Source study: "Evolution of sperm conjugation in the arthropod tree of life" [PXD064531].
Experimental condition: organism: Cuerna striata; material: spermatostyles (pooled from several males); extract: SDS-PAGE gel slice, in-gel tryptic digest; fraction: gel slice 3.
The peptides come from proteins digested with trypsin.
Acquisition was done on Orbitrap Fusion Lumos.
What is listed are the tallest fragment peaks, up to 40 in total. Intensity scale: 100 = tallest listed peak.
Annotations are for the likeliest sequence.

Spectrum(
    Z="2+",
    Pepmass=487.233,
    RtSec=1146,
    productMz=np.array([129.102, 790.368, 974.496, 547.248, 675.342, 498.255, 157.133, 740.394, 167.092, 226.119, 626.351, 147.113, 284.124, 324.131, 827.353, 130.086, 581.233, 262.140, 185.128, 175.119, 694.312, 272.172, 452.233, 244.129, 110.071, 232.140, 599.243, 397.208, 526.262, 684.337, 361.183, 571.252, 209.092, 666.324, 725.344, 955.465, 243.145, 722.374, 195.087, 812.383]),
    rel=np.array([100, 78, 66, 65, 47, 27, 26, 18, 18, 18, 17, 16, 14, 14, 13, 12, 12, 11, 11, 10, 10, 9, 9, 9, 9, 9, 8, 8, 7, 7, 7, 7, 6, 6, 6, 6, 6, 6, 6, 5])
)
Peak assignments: {"imm H": 110.07, "y1-H2O": 129.10, "y1-NH3": 130.09, "y1": 147.11, "a1": 167.09, "y2-H2O": 244.13, "y2": 262.14, "b2": 324.13, "a5": 571.25, "b5-H2O": 581.23, "b5": 599.24, "b6-H2O": 694.31, "b7": 827.35}
Top hit: H(cam)ETSSLDK
Conf.: 70%
Alternative assignments: (cam)-HETSSLDK (confidence 15%)